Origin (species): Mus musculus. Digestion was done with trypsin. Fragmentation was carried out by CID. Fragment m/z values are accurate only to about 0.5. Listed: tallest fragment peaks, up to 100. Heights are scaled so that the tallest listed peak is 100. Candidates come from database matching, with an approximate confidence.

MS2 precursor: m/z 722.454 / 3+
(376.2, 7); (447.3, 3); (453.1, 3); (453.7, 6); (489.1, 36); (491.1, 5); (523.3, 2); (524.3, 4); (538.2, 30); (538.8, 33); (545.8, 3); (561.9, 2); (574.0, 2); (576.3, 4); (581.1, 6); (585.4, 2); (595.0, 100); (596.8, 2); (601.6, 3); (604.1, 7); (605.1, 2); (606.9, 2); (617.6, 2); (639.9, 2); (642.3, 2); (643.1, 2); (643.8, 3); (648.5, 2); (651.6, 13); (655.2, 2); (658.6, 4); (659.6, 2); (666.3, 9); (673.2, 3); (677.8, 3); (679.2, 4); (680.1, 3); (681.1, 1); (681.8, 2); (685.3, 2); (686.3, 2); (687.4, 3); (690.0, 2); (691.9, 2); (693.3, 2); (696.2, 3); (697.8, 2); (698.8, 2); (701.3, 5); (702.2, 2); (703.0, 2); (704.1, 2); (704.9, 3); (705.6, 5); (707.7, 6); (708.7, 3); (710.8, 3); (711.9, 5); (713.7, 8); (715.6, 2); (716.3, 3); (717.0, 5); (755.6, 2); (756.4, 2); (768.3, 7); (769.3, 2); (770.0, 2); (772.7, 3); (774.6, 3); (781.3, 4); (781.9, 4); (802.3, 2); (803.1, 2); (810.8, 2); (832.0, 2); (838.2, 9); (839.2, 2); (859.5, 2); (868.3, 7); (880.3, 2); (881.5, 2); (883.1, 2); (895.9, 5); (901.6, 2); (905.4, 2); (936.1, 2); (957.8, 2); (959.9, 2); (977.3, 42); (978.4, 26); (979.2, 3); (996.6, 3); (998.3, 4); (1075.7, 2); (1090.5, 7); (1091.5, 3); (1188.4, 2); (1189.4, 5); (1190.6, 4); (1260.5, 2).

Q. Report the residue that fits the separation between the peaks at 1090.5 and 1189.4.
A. Observed 98.9, residue mass 99.1, matched to valine (V).

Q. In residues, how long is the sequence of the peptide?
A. The peptide is 16 residues long.

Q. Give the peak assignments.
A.
| m/z | ion |
|---|---|
| 376.2 | y1 |
| 489.1 | b8^2+ or y6^2+ |
| 491.1 | y2 |
| 538.8 | b9^2+ |
| 595.0 | b10^2+ or y8^2+ |
| 604.1 | y3 |
| 605.1 | y3 M+1 |
| 768.3 | b6 |
| 769.3 | b6 M+1 |
| 781.3 | b13^2+ |
| 838.2 | b14^2+ |
| 977.3 | y6 |
| 978.4 | y6 M+1 |
| 1090.5 | y7 |
| 1091.5 | y7 M+1 |
| 1189.4 | y8 |
| 1190.6 | y8 M+1 |

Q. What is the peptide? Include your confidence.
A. (+229.16)-AALVALHAVLPYLLDK(+229.16) (99%)

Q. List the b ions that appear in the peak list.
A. b6, b9, b13 and b14.

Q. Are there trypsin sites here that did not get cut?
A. Zero missed sites.

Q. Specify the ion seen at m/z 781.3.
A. The peak at m/z 781.3 belongs to b13^2+, i.e. the first 13 residues (AALVALHAVLPYL), charge 2+.

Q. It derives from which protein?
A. Peroxisome biogenesis factor 10 (Pex10, B1AUE5), residues 91 to 106.